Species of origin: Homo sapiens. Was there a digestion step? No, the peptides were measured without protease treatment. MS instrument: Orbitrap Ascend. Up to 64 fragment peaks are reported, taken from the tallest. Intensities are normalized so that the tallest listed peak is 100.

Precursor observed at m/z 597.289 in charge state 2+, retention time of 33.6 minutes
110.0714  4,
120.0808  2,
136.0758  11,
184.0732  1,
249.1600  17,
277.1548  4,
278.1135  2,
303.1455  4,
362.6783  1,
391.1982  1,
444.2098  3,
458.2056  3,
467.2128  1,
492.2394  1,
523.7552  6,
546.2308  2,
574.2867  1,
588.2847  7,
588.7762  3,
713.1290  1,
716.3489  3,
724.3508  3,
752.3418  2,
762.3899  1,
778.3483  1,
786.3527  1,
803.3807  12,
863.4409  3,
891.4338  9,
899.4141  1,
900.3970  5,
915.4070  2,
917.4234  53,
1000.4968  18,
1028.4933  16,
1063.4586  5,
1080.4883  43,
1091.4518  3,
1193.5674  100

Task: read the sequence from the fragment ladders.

The precursor's neutral mass is 1192.563 Da, given m/z 597.289 and charge 2+.

The y series goes from the C-terminus, and its starting value is water plus a proton (19.018):
y2 303.1455: +284.1277 = a gap (could be F + H, in either order)
y4 588.2847: +285.1392 = a gap (could be E + R, or V + W, in either order)
y5 716.3489: +128.0642 = Q
y6 803.3807: +87.0318 = S
y7 917.4234: +114.0427 = N
y8 1080.4883: +163.0649 = Y
Gap from the last y ion to MH+: 113.08 = L/I

The b series goes from the N-terminus, and its starting value is a proton (1.007):
b2 277.1548: +276.1475 = a gap (could be L/I + Y, in either order)
b3 391.1982: +114.0434 = N
b 762.3899: +371.1917 = a gap, not read here
b 891.4338: +129.0439 = E
b 1028.4933: +137.0595 = H
From the end of the b ladder to the whole peptide (MH+, less water): 147.07 = F

Across the two ladders, b 762.3899 to the complement of y 588.2847: 156.10 = R

The peptide comes out as IYNSQREHF, calculated mass 1192.563 Da. These steps cannot tell L from I.

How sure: 0.99
What each peak is: {"1193.57": "precursor", "917.42": "y7", "1080.49": "y8", "1000.50": "a8", "249.16": "a2", "1028.49": "b8", "803.38": "y6", "136.08": "Imm-Y", "891.43": "b7", "588.28": "y4", "1063.46": "y8-NH3", "900.40": "y7-NH3", "110.07": "Imm-H", "303.15": "y2", "277.15": "b2", "588.78": "precursor-NH3²⁺", "716.35": "y5", "863.44": "a7", "120.08": "Imm-F", "278.11": "int YN", "391.20": "b3", "899.41": "y7-H2O", "762.39": "b6", "786.35": "y6-NH3"}